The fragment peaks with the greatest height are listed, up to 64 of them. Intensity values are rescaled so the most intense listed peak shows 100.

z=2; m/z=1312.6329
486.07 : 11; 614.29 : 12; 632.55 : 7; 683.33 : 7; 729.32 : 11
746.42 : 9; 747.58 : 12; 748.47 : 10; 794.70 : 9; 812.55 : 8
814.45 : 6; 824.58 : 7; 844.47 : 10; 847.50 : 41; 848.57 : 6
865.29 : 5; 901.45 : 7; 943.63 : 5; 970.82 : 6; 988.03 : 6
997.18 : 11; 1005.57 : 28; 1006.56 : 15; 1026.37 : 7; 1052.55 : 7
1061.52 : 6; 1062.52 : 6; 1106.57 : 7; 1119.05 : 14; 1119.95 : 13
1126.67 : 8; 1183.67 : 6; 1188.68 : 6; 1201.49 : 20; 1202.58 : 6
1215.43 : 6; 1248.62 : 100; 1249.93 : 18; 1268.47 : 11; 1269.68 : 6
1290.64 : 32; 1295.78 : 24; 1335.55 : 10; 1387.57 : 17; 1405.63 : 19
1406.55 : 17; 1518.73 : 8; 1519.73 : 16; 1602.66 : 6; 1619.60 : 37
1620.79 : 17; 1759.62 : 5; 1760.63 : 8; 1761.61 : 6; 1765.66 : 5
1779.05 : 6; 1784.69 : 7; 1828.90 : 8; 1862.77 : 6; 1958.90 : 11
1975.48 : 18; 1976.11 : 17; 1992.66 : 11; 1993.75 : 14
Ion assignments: b5-18 (486.07); b6-18 or y6-18 (614.29); b7 (729.32); y7 (746.42); a8 (814.45); b8-18 (824.58); y8 (847.50); y8 M+1 (848.57); y9-17 (943.63); y19-18^2+ (988.03); y19^2+ (997.18); b9 (1005.57); b9 M+1 (1006.56); y10 (1061.52); b10 (1106.57); y23^2+ (1183.67); b11-18 (1201.49); y12-18 (1215.43); y13 (1290.64); y14-18 (1387.57); y14 (1405.63); y14 M+1 (1406.55); y15 (1518.73); y16-17 (1602.66); y16 (1619.60); y16 M+1 (1620.79); b17-18 (1759.62); b17-17 (1760.63); b17-17 M+1 (1761.61); y19-17 or b19-17 (1976.11)
Matches: {"(-17.03)-QFSGTQPLYTLDGDGTLTNNQSGVK": "99%"}
Chemical formula: C113H174N30O42 | Intensity explained: 49% | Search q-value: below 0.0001 | Protein match: Maltose/maltodextrin transport system permease protein MalF (malF, Q7A937) | Location: 203-227 | Stretches of unproven order: Q1-F2, S3-Q6, L8-Y9, G13-G15, T16-L17, N19-K25

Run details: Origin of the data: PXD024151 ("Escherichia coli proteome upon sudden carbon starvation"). Sample organism: Escherichia coli. The sample: material: cells. Cleaved with trypsin. Setup: LTQ Orbitrap Elite, CID. Fragments were measured at unit resolution, so match them within 0.5 m/z.